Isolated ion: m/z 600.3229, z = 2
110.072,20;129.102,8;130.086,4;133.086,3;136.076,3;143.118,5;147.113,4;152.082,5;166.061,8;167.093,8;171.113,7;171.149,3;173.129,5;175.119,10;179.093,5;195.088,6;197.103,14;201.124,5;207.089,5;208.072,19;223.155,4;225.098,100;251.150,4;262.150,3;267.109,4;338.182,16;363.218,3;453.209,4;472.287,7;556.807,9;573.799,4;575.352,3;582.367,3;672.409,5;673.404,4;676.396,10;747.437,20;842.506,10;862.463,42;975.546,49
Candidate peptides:
- SHLDATTVLSR (confidence 99%)
Modified residues: none
Molecular formula: C50H86N16O18
Share of listed intensity explained: 71%
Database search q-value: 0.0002
Neutral mass: 1198.631 Da
Fragment matches: 175.119 -> y1, 262.150 -> y2, 575.352 -> y5, 676.396 -> y6, 747.437 -> y7, 862.463 -> y8, 975.546 -> y9, 556.807 -> y10++, 225.098 -> b2, 338.182 -> b3, 453.209 -> b4, 207.089 -> b2-H2O, 197.103 -> a2, 173.129 -> internal TV-CO, 201.124 -> internal TV, 223.155 -> internal HL-CO, 251.150 -> internal HL, 110.072 -> imm H

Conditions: The peptides result from digestion with trypsin. Instrument and fragmentation method: Q Exactive HF, HCD.